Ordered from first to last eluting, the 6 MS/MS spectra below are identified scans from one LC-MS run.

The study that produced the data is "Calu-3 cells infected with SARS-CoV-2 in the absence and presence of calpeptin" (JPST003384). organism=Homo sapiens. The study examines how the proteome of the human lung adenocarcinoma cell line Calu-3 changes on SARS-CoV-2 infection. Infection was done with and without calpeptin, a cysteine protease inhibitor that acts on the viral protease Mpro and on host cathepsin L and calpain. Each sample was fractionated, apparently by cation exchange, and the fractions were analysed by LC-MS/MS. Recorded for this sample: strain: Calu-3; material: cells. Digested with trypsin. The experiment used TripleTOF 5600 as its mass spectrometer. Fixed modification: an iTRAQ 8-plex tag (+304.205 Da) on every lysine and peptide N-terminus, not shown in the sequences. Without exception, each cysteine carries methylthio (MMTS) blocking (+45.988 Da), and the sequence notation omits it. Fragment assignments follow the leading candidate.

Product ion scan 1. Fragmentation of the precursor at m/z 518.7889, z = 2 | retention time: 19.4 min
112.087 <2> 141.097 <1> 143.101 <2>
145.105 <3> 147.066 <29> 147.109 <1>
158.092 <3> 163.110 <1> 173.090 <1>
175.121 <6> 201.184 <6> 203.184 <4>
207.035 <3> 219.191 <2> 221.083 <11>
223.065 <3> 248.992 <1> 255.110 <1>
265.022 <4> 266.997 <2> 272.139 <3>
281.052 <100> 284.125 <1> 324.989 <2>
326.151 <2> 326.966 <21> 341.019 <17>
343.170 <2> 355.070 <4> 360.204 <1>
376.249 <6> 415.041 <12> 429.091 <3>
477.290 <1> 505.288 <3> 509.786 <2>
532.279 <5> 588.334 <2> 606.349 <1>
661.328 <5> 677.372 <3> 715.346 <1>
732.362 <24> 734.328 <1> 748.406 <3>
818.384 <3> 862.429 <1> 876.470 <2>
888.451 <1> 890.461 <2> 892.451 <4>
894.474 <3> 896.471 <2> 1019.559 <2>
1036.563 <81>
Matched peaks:
y1 +R: 175.121
y3 +AN: 360.204
y5 +TA: 532.279
y6 +E: 661.328
b1 +A: 376.249
b2 +E: 505.288
b3 +T: 606.349
b4 +A: 677.372
b5 +A: 748.406
y1-17: 158.092
y2-17: 272.139
y3-17: 343.170
b3-18: 588.334
a2: 477.290
precursor-18^2+: 509.786
precursor: 1036.563
immonium R-17: 112.087
Sequence: AETAANR
Chance of being right: 90%
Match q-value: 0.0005
Precursor neutral mass: 1035.563 Da

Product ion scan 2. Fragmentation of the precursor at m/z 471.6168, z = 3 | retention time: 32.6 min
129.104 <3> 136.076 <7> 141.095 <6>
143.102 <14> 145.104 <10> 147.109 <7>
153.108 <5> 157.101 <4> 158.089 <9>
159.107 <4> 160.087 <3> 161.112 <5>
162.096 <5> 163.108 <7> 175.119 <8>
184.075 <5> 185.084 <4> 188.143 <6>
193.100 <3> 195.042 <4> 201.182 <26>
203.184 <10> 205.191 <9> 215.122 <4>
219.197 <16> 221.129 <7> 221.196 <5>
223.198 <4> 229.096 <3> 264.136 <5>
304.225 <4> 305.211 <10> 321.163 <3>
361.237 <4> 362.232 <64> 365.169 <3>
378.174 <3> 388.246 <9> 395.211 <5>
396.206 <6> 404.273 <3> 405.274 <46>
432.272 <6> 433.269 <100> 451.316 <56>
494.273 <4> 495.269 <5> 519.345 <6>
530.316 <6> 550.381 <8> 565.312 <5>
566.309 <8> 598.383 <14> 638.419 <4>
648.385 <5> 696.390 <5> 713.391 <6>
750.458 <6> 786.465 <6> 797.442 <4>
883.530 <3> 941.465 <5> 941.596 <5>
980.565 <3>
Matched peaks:
y1 +K: 451.316
y2 +F: 598.383
y4 +ST: 786.465
y6 +PP: 980.565
b1 +G: 362.232
b2 +A: 433.269
b3 +P: 530.316
b5-18: 696.390
b6-18: 797.442
a2: 405.274
cleaved tag: 305.211
Sequence: GAPPSTFK
Chance of being right: 99%
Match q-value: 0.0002
Protein: Receptor tyrosine-protein kinase erbB-2 (ERBB2, P04626)
Organism: Homo sapiens
Precursor neutral mass: 1411.829 Da

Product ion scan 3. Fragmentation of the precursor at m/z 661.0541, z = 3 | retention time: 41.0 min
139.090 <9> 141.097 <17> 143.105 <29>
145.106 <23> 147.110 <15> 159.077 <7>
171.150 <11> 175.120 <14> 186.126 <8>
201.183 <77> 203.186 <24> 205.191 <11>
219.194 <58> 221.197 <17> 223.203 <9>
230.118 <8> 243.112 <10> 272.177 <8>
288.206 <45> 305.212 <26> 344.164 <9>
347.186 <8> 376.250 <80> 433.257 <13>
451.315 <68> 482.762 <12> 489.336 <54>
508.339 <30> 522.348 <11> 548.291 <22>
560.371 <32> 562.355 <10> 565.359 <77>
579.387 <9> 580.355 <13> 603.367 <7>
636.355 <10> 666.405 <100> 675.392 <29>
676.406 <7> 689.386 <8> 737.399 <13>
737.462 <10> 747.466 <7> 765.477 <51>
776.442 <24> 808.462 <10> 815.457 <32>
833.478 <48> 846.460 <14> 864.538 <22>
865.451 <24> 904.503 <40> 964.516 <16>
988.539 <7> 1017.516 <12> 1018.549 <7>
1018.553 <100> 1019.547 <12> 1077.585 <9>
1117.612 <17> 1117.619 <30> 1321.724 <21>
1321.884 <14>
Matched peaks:
y1 +K: 451.315
y2 +G: 508.339
y3 +G: 565.359
y4 +T: 666.405
y5 +V: 765.477
y6 +V: 864.538
y10^2+: 603.367
b1 +A: 376.250
b2 +I: 489.336
b3 +A: 560.371
b4 +D: 675.392
b5 +T: 776.442
b6 +G: 833.478
b7 +A: 904.503
b8 +N: 1018.549
b9 +V: 1117.612
y5-18: 747.466
b6-18: 815.457
int TG: 159.077
cleaved tag: 305.212
Sequence: AIADTGANVVVTGGK
Chance of being right: 99%
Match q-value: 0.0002
Protein: T-complex protein 1 subunit theta (CCT8, P50990)
Organism: Homo sapiens
Precursor neutral mass: 1980.140 Da

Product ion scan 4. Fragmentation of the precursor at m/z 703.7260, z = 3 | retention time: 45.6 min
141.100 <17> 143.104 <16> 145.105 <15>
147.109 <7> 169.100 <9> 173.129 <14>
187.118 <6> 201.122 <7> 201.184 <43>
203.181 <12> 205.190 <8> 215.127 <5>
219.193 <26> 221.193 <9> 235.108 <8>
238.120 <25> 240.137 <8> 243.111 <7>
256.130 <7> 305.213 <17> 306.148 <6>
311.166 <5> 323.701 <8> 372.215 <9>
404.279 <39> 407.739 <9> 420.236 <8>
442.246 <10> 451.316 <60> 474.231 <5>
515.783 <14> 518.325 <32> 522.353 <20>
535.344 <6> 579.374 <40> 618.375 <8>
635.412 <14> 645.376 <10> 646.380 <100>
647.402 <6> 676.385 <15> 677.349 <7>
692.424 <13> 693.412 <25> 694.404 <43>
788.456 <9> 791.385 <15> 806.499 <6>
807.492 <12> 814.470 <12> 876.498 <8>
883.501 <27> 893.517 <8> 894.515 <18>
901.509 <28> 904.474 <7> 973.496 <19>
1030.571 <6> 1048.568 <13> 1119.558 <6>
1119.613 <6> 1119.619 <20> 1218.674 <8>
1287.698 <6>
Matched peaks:
y1 +K: 451.316
y3 +PS: 635.412
y4 +G: 692.424
b1 +D: 420.236
b4 +AGE: 677.349
b6 +GG: 791.385
b7 +L: 904.474
y3-17: 618.375
b8-18: 973.496
cleaved tag: 305.213
Sequence: DAGEGGLSLAIEGPSK
Chance of being right: 90%
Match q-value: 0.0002
Protein: Filamin-A (FLNA, P21333)
Organism: Homo sapiens
Precursor neutral mass: 2108.156 Da

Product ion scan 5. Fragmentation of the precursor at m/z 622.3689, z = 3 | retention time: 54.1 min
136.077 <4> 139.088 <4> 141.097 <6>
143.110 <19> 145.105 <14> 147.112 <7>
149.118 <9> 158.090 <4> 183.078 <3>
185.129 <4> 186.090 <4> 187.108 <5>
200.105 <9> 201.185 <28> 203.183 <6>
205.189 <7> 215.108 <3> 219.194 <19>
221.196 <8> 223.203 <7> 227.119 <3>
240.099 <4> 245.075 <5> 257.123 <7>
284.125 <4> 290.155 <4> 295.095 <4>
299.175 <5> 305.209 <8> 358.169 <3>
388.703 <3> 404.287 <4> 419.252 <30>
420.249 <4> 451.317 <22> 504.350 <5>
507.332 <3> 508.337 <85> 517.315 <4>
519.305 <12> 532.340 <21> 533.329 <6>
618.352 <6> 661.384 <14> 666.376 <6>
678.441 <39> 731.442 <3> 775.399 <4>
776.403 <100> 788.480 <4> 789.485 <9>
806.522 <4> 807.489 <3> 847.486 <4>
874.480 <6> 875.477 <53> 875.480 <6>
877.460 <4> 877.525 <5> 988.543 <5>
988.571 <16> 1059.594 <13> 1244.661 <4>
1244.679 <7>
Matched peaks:
y1 +K: 451.317
y2 +G: 508.337
y4 +GI: 678.441
y6 +AQ: 877.525
b1 +N: 419.252
b2 +I: 532.340
b3 +E: 661.384
b4 +D: 776.403
b5 +V: 875.477
b6 +I: 988.571
b7 +A: 1059.594
b9 +QG: 1244.679
y5-17: 789.485
a2: 504.350
int IA: 185.129
int ED: 245.075
int AQG: 257.123
cleaved tag: 305.209
Sequence: NIEDVIAQGIGK
Chance of being right: 99%
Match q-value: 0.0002
Protein: Large ribosomal subunit protein P2 (RPLP2, P05387)
Organism: Homo sapiens
Precursor neutral mass: 1864.085 Da

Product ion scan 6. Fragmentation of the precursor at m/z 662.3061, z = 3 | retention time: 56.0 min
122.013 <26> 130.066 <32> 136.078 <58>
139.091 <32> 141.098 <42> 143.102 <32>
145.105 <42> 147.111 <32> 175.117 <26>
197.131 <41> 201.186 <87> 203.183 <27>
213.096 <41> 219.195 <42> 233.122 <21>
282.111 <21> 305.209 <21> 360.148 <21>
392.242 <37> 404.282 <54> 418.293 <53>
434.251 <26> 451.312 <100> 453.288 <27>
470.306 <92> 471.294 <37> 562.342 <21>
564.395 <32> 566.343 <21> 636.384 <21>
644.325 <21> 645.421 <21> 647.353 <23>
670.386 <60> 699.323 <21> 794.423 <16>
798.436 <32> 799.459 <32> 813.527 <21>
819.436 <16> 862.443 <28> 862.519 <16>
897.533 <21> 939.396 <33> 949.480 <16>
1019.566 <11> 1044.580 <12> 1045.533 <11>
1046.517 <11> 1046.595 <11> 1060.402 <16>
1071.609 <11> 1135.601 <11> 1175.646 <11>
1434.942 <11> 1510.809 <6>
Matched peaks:
y1 +R: 175.117
y4 +PVV: 470.306
y6 +AE: 670.386
y7 +Q: 798.436
y8 +V: 897.533
y9 +C: 1046.517
b1 +S: 392.242
b5: 939.396
y4-17: 453.288
a3: 699.323
cleaved tag: 305.209
Sequence: SWCPDCVQAEPVVR
Chance of being right: 99%
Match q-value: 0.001
Protein: Thioredoxin domain-containing protein 17 (TXNDC17, Q9BRA2)
Organism: Homo sapiens
Precursor neutral mass: 1983.896 Da